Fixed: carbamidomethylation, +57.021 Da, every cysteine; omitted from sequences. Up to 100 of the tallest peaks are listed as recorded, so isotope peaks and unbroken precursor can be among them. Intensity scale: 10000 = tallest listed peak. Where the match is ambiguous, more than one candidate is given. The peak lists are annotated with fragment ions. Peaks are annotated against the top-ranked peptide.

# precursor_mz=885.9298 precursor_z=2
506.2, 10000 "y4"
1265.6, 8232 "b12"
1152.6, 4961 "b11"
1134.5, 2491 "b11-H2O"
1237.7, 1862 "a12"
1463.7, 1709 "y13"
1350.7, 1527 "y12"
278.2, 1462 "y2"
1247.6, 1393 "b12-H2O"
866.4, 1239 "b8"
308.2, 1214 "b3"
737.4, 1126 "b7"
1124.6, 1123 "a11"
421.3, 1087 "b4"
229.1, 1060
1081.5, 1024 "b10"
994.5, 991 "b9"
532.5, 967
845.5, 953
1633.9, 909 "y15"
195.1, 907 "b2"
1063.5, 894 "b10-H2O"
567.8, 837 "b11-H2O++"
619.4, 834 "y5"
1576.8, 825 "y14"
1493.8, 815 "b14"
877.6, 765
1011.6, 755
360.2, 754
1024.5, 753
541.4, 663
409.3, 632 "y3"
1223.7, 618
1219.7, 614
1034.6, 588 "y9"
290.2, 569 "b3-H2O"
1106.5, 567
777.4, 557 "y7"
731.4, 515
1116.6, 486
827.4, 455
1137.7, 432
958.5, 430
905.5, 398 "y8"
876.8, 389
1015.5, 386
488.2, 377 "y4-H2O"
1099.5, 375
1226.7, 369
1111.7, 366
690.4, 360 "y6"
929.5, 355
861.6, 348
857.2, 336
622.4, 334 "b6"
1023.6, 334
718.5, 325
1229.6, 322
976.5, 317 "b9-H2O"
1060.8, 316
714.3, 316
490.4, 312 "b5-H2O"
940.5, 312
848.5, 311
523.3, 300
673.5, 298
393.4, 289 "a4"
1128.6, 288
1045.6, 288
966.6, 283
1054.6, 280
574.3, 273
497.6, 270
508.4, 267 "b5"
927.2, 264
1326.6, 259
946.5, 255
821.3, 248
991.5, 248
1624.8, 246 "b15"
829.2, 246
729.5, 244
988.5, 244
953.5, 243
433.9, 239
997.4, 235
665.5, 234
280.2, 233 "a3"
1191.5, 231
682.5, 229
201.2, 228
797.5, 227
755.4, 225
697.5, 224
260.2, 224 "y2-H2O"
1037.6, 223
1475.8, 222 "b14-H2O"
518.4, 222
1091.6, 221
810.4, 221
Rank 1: HGILSNDEQSAIPMMK [99%]
Error: +0.6 ppm
Backbone bonds with an ion: 15 of 15
Measured neutral mass: 1769.845 Da

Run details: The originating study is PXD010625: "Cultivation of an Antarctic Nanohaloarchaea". The sample: run type: fraction series; organism: Candidatus Nanohaloarchaeum antarcticus with Halorubrum lacusprofundi (enrichment co-culture); material: cells (whole cell protein extract); extract: SDS-PAGE gel slice, in-gel trypsin digest; fraction: gel slice below 52 kDa. Digest: trypsin. Spectra were acquired on Orbitrap Fusion Lumos. Fragment m/z values are accurate only to about 0.5.